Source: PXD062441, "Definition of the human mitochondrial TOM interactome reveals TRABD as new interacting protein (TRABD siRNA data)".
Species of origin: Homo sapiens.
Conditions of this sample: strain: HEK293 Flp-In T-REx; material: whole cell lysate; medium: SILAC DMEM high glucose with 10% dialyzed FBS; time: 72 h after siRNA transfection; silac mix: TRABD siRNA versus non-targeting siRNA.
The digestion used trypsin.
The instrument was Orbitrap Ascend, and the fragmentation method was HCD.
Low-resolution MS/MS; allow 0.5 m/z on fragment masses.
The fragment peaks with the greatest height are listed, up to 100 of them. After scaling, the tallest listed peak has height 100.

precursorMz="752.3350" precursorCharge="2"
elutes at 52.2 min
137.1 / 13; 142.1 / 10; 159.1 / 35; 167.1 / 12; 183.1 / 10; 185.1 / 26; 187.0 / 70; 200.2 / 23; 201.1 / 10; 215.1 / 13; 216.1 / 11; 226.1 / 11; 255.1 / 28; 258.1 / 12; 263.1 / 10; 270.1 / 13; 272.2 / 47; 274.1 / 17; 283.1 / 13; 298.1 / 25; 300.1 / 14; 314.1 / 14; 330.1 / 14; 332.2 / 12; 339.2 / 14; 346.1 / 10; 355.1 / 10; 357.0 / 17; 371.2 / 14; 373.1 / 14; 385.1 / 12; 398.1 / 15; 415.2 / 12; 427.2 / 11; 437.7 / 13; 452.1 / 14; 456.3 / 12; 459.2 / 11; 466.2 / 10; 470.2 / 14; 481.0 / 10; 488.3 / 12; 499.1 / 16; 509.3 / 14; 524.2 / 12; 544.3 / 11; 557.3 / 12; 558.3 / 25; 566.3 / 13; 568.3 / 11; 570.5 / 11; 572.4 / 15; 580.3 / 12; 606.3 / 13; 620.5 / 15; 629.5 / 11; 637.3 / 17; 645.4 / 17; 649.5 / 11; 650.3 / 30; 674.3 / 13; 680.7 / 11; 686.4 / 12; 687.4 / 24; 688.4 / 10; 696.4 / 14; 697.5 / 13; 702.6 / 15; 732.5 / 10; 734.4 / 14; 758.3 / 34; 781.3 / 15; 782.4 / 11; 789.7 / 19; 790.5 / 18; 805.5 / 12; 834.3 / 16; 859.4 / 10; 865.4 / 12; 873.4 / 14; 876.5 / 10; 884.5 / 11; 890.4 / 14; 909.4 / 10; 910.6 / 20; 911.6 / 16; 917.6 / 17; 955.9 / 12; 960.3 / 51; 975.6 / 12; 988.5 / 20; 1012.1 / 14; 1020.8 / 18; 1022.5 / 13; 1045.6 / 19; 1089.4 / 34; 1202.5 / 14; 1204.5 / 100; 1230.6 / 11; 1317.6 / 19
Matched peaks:
185.1 y1 +R(+10)
298.1 y2 +L
427.2 y3 +E
558.3 y4 +M
687.4 y5 +E
758.3 y6 +A
873.4 y7 +D
960.3 y8 +S
1089.4 y9 +E
1204.5 y10 +D
1317.6 y11 +L
300.1 b2 +WL
415.2 b3 +D
544.3 b4 +E
167.1 y1-H2O
650.3 y11-H2O 2+
272.2 a2
688.4 y5 isotope
Sequence: WLDESDAEMELR(+10)
Assignment confidence: near certain, 99%
Modifications: a heavy SILAC label on R12
Molecular formula: C57[13C]6H96N12[15N]4O24S
Mass error: -2.1 ppm
Intensity explained: 30%
Bonds covered: 11 of 11
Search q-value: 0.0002
Protein match: Very-long-chain (3R)-3-hydroxyacyl-CoA dehydratase 3 (HACD3, Q9P035)
Species: Homo sapiens
Precursor neutral mass: 1502.655 Da